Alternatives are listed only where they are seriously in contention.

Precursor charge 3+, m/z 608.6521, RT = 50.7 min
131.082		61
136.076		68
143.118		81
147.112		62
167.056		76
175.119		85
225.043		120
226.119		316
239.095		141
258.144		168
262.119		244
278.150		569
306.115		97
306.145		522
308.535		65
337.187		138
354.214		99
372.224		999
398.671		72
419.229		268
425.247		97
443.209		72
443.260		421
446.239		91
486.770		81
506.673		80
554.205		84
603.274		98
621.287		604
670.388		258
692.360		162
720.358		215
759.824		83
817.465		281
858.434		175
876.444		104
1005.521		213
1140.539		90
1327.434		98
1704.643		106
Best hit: (+57.02)-TFLSDVVGMFNIAPQK (prob. 75%)
Observed mass: 1822.934 Da
Assigned peaks:
* 131.08 = a1
* 147.11 = y1
* 226.12 = int PQ
* 258.14 = y2-17
* 262.12 = int FN
* 278.15 = a2
* 306.15 = b2
* 354.21 = y3-18
* 372.22 = y3
* 419.23 = b3
* 425.25 = y4-18
* 443.26 = y4
* 446.24 = int FNIA
* 603.27 = b5-18
* 621.29 = b5
* 670.39 = y6
* 692.36 = a6
* 720.36 = b6
* 817.47 = y7
* 858.43 = b8-18
* 876.44 = b8
* 1005.52 = y9

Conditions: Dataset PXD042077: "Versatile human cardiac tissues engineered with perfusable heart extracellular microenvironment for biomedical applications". Source organism: Sus scrofa domesticus. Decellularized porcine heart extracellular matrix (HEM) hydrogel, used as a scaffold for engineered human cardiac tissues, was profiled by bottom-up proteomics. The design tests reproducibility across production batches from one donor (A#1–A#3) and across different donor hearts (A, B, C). Experimental condition: material: decellularized heart extracellular matrix hydrogel. For digestion, trypsin was used. The spectra come from Q Exactive HF, and fragmentation was by HCD.